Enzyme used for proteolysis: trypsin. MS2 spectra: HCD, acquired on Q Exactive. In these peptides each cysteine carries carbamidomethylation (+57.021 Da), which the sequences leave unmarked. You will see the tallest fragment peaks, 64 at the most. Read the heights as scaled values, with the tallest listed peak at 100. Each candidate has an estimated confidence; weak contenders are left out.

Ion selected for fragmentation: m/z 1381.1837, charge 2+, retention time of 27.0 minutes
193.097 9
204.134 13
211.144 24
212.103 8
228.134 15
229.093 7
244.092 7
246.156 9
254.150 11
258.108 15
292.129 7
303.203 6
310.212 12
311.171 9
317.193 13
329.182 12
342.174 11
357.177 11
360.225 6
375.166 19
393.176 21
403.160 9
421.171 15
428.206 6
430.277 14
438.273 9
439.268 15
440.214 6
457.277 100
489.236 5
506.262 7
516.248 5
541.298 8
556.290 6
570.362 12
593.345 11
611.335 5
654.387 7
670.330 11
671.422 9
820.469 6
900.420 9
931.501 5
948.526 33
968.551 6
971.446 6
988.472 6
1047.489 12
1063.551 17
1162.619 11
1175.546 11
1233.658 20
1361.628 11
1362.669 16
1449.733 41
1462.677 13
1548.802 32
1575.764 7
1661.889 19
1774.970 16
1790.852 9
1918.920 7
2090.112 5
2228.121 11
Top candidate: EAGYIPLVQSQLTWQFTENFFSR [0.99]
Monoisotopic mass: 2760.3548 Da | Explained intensity: 21% | Bonds covered: 13 of 22 | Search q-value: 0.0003 | Observed mass: 2760.353 Da | Residues the ladder does not order: E1-G3, P6-V8, S10-Q11, T17-E18, F20-R23
Peak annotations: 556.290 -> y4, 670.330 -> y5, 900.420 -> y7, 1047.489 -> y8, 1175.546 -> y9, 1361.628 -> y10, 1462.677 -> y11, 1575.764 -> y12, 1790.852 -> y14, 1918.920 -> y15, 2228.121 -> y18, 258.108 -> b3, 421.171 -> b4, 403.160 -> b4-H2O, 516.248 -> b5-H2O, 393.176 -> a4